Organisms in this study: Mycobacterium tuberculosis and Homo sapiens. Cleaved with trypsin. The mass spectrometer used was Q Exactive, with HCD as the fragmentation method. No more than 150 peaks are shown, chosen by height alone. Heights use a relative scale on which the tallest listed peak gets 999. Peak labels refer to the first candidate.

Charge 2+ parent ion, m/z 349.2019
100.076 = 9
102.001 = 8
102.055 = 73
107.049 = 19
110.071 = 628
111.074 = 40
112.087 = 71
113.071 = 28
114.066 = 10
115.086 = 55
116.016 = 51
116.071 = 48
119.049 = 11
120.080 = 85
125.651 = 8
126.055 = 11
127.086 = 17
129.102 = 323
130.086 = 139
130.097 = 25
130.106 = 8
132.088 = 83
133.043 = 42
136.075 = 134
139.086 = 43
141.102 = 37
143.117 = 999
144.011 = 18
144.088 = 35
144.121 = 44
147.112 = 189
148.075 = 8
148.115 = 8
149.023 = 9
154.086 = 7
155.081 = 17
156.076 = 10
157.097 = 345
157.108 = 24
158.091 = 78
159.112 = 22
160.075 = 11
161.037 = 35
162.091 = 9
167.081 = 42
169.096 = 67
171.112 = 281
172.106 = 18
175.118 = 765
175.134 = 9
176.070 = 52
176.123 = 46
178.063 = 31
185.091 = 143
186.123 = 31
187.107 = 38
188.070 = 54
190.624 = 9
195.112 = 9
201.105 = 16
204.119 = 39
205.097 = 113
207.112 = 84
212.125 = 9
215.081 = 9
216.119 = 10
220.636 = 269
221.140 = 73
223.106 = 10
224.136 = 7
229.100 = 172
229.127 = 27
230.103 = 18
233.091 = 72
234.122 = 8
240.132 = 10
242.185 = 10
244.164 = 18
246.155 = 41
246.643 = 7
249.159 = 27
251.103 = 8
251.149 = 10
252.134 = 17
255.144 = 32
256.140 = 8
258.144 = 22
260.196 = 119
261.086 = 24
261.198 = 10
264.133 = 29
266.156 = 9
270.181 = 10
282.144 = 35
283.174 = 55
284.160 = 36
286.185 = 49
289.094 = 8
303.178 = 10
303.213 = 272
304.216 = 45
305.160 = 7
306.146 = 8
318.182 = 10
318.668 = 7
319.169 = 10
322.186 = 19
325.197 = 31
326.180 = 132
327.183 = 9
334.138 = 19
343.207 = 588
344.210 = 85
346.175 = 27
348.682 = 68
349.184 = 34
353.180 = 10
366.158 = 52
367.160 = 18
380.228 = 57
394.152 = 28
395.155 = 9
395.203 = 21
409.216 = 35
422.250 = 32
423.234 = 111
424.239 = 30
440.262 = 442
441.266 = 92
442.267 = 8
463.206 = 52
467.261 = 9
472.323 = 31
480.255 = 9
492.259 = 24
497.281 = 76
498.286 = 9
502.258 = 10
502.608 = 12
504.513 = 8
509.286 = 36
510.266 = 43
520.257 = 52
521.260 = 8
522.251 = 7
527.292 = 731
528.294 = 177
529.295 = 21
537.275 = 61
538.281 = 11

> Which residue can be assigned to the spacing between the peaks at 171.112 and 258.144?
A gap of 87.032 fits serine (S), residue mass 87.032.

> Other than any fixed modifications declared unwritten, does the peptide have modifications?
None.

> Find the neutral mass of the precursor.
696.389 Da, obtained as 2 × (m/z − 1.00728).

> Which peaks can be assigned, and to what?
175.118 [y(1) +R]; 246.155 [y(2) +A]; 343.207 [y(3) +P]; 440.262 [y(4) +P]; 220.636 [y(4) 2+]; 527.292 [y(5) +S]; 171.112 [b(2) +AV]; 258.144 [b(3) +S]; 157.108 [y(1)-H2O]; 158.091 [y(1)-NH3]; 229.127 [y(2)-NH3]; 325.197 [y(3)-H2O]; 326.180 [y(3)-NH3]; 422.250 [y(4)-H2O]; 423.234 [y(4)-NH3]; 509.286 [y(5)-H2O]; 510.266 [y(5)-NH3]; 255.144 [y(5)-H2O 2+]; 240.132 [b(3)-H2O]; 143.117 [a(2)]; 141.102 [internal PA-CO]; 157.097 [internal SP-CO]; 159.112 [internal VS-CO]; 167.081 [internal SP-H2O]; 169.096 [internal PA]; 185.091 [internal SP]; 187.107 [internal VS]; 195.112 [internal PP]; 264.133 [internal SPP-H2O]; 282.144 [internal SPP]; 284.160 [internal VSP]; 353.180 [internal SPPA]; 112.087 [Imm-R-NH3]; 144.121 [a(2) 13C]; 176.123 [y(1) 13C]; 221.140 [y(4) 2+ 13C]; 327.183 [y(3)-NH3 13C]; 344.210 [y(3) 13C]; 424.239 [y(4)-NH3 13C]; 441.266 [y(4) 13C]; 442.267 [y(4) 13C2]; 528.294 [y(5) 13C]; 529.295 [y(5) 13C2]

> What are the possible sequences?
AVSPPAR, probability 98%

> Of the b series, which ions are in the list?
b2 and b3.